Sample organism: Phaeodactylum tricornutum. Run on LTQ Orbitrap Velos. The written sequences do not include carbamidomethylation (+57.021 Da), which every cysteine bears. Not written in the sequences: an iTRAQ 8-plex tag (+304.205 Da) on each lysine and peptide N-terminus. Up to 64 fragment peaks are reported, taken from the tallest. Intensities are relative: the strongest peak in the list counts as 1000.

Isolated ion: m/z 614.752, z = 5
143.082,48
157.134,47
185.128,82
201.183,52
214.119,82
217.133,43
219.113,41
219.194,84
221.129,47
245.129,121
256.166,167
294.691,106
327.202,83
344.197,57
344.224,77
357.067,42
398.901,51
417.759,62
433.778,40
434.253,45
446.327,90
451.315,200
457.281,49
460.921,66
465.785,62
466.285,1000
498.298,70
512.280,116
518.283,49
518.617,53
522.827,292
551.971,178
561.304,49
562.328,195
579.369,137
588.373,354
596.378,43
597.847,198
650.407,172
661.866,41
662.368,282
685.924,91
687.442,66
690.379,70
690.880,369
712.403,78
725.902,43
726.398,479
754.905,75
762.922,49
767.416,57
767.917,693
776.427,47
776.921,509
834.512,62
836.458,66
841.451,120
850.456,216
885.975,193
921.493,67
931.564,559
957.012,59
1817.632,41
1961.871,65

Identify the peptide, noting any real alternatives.
EKEQAEGATFAAALLPFVHK
Assignment confidence: 99%

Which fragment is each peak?
143.08 internal AA, 157.13 internal AL-CO, 185.13 internal AL, 214.12 internal AAA, 217.13 internal PF-CO, 219.11 internal FA, 245.13 internal PF, 256.17 internal AAL, 294.69 y(2)(2+), 327.20 internal AAAL, 344.20 internal PFV, 344.22 y(3)(2+), 417.76 y(4)(2+), 433.78 b(2)(2+), 434.25 b(1), 451.32 y(1), 457.28 internal LPFV, 466.29 y(5)(2+), 498.30 b(3)(2+), 522.83 y(6)(2+), 562.33 b(4)(2+), 579.37 y(7)(2+), 588.37 y(2), 597.85 b(5)(2+), 650.41 y(9)(2+), 662.37 b(6)(2+), 685.92 y(10)(2+), 687.44 y(3), 690.88 b(7)(2+), 726.40 b(8)(2+), 767.92 b(9)-H2O(2+), 776.92 b(9)(2+), 834.51 y(4), 841.45 b(10)-H2O(2+), 850.46 b(10)(2+), 885.98 b(11)(2+), 921.49 b(12)(2+), 931.56 y(5), 957.01 b(13)(2+)

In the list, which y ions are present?
y1, y2, y3, y4, y5, y6, y7, y9 and y10.